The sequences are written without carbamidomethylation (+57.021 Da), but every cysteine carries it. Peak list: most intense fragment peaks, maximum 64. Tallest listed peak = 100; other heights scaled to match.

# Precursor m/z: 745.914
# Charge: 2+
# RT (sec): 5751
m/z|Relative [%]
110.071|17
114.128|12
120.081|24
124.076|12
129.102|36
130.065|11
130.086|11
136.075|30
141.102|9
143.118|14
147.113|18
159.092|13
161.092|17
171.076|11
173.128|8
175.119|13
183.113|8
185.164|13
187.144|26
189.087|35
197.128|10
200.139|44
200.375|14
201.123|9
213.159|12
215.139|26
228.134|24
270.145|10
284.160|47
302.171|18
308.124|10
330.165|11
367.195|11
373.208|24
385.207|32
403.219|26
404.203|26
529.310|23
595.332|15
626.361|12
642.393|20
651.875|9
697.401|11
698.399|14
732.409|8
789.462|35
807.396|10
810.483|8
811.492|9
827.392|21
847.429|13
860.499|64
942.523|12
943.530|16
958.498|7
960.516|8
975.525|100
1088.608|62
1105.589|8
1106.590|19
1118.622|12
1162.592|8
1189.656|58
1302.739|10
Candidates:
* TSLTLDAFLRPEK (99%)
Share of listed intensity explained: 63% | Bond coverage: 10 of 12 | Protein match: Apolipophorin (GEV33_014302, A0A8J6LD42) | Taxon: Tenebrio molitor | Measured neutral mass: 1489.813 Da | Stretches of unproven order: T1-S2, P11-E12
What each peak is: 120.08 is imm F | 129.10 is y1-H2O | 130.09 is y1-NH3 | 147.11 is y1 | 161.09 is a2 | 171.08 is b2-H2O | 173.13 is internal SL-CO | 183.11 is internal SL-H2O | 187.14 is internal LT-CO | 189.09 is b2 | 197.13 is internal LT-H2O | 201.12 is internal SL | 215.14 is internal LT | 284.16 is b3-H2O | 302.17 is b3 | 330.17 is internal TLD | 373.21 is y3 | 385.21 is b4-H2O | 403.22 is b4 | 529.31 is y4 | 595.33 is y10²⁺ | 642.39 is y5 | 651.88 is y11²⁺ | 789.46 is y6 | 860.50 is y7 | 958.50 is y8-NH3 | 975.53 is y8 | 1088.61 is y9 | 1118.62 is b10 | 1189.66 is y10 | 1302.74 is y11

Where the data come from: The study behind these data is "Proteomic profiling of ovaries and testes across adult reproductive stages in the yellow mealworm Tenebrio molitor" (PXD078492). Species sampled: Tenebrio molitor. Sample conditions: material: ovary; time: 1 days post-eclosion. Proteins were proteolysed with trypsin. Acquired on Q Exactive HF with HCD.